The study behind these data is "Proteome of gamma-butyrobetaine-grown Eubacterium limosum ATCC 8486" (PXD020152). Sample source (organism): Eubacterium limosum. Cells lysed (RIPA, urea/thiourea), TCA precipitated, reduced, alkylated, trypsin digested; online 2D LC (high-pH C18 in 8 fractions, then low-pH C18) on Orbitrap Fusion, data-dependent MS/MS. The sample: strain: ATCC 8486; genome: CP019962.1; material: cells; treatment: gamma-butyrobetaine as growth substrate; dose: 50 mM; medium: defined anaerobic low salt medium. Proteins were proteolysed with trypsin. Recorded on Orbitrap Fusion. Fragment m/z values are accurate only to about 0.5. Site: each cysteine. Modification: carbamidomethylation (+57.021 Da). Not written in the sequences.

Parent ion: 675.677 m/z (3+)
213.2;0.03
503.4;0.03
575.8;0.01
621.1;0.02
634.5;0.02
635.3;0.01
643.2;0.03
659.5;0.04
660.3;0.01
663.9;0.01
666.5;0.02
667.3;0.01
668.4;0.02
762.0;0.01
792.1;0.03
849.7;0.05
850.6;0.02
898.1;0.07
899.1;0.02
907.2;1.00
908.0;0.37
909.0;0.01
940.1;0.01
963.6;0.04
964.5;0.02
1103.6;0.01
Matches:
  VIDDNDIHTEDVGVGSIVK (prob. 99%)
Cleavages seen: 9 of 18 | Protein: Transcription elongation factor GreA (greA, A0AAC9QTA2) | Organism: Eubacterium limosum | Observed mass: 2024.009 Da | Order not fixed by the main ion series: N5-I7, T9-D11, G13-V14, G15-K19
Labelled peaks: 213.2 (b(2)), 503.4 (y(5)), 621.1 (y(12)++), 634.5 (b(11)++), 659.5 (y(7)), 660.3 (y(7) iso1), 792.1 (y(15)++), 849.7 (y(16)++), 898.1 (y(17)-H2O++), 907.2 (y(17)++), 963.6 (y(18)++), 1103.6 (y(11))